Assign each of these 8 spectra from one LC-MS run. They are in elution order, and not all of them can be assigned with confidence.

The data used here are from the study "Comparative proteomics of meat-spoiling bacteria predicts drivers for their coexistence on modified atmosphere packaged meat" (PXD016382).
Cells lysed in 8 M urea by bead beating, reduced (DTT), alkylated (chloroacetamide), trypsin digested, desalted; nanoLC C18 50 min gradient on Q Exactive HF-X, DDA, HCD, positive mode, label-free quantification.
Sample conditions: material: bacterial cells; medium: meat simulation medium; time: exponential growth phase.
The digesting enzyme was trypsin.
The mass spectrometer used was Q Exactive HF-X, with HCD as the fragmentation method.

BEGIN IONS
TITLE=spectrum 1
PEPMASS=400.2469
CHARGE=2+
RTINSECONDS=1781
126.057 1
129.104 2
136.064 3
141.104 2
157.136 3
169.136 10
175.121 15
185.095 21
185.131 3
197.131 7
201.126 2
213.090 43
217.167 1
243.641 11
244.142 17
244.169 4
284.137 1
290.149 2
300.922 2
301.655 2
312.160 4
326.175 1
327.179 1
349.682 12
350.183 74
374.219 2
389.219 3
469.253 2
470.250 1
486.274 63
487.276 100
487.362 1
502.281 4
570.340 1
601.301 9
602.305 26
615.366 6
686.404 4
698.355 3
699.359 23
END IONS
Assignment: LAIQQAR (probable, 90%)
Explained peaks: 157.136 is a2, 175.121 is y1, 185.131 is b2, 374.219 is y3, 502.281 is y4, 615.366 is y5, 686.404 is y6
Likely co-fragmented peptide: VPDPVDR (2+), giving 197.131 is b2, 290.149 is y2, 312.160 is b3, 389.219 is y3, 486.274 is y4, 601.301 is y5, 698.355 is y6

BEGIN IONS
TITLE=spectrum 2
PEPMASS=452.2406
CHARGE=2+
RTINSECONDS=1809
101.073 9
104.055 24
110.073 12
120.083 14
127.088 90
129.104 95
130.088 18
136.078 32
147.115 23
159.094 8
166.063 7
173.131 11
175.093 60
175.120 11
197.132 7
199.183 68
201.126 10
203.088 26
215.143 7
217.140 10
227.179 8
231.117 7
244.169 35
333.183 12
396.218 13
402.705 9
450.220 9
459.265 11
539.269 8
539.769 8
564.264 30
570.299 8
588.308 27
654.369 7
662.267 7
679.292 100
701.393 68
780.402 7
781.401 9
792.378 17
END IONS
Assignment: AMLENTPK (probable, 95%)
Explained peaks: 104.055 is imm(M), 129.104 is y1-H2O, 130.088 is y1-NH3, 147.115 is y1, 175.093 is a2, 203.088 is b2, 244.169 is y2, 459.265 is y4, 570.299 is y5-H2O, 588.308 is y5, 701.393 is y6

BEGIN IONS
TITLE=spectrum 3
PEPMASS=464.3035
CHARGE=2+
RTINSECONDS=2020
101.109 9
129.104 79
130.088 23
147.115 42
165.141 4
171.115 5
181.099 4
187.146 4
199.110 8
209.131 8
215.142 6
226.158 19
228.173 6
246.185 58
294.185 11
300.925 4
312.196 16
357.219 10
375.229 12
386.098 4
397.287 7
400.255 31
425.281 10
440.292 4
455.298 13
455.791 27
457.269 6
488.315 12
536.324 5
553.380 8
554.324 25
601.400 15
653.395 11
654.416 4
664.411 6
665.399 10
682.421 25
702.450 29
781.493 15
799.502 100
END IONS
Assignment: KPTLIEVK (secure, 99%)
Explained peaks: 101.109 is a1, 129.104 is y1-H2O, 130.088 is y1-NH3, 147.115 is y1, 171.115 is int(PT-CO), 181.099 is int(PT-H2O), 187.146 is int(TL-CO), 199.110 is int(PT), 209.131 is b2-NH3, 215.142 is int(TL), 226.158 is b2, 228.173 is y2-H2O, 246.185 is y2, 294.185 is int(PTL-H2O), 312.196 is int(PTL), 357.219 is y3-H2O, 375.229 is y3, 400.255 is y7 2+, 425.281 is int(PTLI), 440.292 is b4, 455.298 is prec-H2O 2+, 455.791 is prec-NH3 2+, 457.269 is int(TLIE), 488.315 is y4, 553.380 is b5, 554.324 is int(PTLIE), 601.400 is y5, 653.395 is int(PTLIEV), 664.411 is b6-H2O, 665.399 is b6-NH3, 682.421 is b6, 702.450 is y6, 781.493 is b7, 799.502 is y7

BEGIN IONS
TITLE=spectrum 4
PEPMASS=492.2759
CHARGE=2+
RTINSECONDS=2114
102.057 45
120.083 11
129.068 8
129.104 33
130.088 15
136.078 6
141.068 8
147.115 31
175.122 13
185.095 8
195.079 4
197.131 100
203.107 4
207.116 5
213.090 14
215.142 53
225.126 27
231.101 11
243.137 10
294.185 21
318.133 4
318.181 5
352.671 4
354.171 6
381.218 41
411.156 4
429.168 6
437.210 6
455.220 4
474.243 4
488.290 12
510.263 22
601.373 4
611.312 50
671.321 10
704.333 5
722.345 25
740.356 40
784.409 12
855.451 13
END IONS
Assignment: KALAFYDR (probable, 90%)
Explained peaks: 120.083 is imm(F), 136.078 is imm(Y), 175.122 is y1, 671.321 is y5, 784.409 is y6, 855.451 is y7

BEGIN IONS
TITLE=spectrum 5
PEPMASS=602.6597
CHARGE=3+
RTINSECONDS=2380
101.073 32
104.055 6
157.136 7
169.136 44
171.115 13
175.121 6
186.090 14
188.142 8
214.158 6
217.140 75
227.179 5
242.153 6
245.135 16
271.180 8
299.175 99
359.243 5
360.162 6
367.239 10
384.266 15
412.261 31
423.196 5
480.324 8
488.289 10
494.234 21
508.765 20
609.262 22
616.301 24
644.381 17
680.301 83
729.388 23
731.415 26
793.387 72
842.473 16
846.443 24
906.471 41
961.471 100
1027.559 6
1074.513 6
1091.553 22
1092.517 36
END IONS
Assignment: ALNEYANRDEIVVATK (uncertain, 60%)
Explained peaks: 157.136 is a2, 271.180 is a3, 299.175 is b3

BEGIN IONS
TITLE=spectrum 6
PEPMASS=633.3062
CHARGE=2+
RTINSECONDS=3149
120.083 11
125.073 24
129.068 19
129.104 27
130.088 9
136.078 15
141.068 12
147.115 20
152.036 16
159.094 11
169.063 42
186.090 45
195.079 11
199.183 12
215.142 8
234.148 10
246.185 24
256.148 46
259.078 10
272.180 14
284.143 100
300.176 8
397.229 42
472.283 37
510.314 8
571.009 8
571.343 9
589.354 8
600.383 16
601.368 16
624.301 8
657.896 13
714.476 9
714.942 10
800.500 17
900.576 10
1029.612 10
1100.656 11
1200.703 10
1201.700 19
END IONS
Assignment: QM(ox)YIDFFASK (uncertain, 60%)
Explained peaks: 120.083 is imm(F), 130.088 is y1-NH3, 136.078 is imm(Y), 147.115 is y1, 234.148 is y2, 259.078 is b2-NH3, 624.301 is prec-H2O 2+

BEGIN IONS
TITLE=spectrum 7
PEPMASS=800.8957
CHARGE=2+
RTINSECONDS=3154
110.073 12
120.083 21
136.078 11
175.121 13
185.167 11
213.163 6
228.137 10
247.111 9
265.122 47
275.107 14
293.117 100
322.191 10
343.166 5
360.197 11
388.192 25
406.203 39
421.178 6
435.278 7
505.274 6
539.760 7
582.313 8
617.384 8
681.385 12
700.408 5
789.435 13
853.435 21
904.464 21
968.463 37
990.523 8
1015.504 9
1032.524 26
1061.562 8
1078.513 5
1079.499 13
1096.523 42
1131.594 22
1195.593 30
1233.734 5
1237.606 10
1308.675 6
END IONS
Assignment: EYIVQDGDVM(ox)LFR (secure, 99%)
Explained peaks: 120.083 is imm(F), 136.078 is imm(Y), 175.121 is y1, 185.167 is int(IV-CO), 213.163 is int(IV), 228.137 is int(VQ), 265.122 is a2, 275.107 is b2-H2O, 293.117 is b2, 322.191 is y2, 343.166 is int(VQD), 360.197 is int(VM(ox)L), 388.192 is b3-H2O, 406.203 is b3, 435.278 is y3, 505.274 is b4, 539.760 is y9-H2O 2+, 582.313 is y4, 617.384 is y5-CH4SO, 681.385 is y5, 789.435 is y7-CH4SO, 853.435 is y7, 904.464 is y8-CH4SO, 968.463 is y8, 1032.524 is y9-CH4SO, 1078.513 is y9-H2O, 1079.499 is y9-NH3, 1096.523 is y9, 1131.594 is y10-CH4SO, 1195.593 is y10, 1308.675 is y11

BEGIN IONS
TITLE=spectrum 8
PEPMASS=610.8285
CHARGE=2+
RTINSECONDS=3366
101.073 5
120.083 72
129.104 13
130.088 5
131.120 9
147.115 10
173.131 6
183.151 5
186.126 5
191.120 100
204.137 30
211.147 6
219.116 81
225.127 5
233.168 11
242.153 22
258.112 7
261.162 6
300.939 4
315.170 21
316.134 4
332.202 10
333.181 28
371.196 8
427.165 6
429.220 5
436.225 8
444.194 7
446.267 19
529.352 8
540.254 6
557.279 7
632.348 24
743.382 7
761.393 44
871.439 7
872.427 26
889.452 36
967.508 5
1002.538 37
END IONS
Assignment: AFLQEWIEGK (secure, 99%)
Explained peaks: 101.073 is imm(Q), 120.083 is imm(F), 129.104 is y1-H2O, 130.088 is y1-NH3, 147.115 is y1, 186.126 is y2-H2O, 191.120 is a2, 204.137 is y2, 219.116 is b2, 233.168 is int(FL-CO), 242.153 is int(LQ), 258.112 is int(QE), 261.162 is int(FL), 315.170 is y3-H2O, 316.134 is int(EW), 332.202 is b3, 333.181 is y3, 371.196 is int(LQE), 429.220 is int(EWI), 436.225 is y7-H2O 2+, 444.194 is int(QEW), 446.267 is y4, 557.279 is int(LQEW), 632.348 is y5, 743.382 is y6-H2O, 761.393 is y6, 871.439 is b7-NH3, 872.427 is y7-NH3, 889.452 is y7, 1002.538 is y8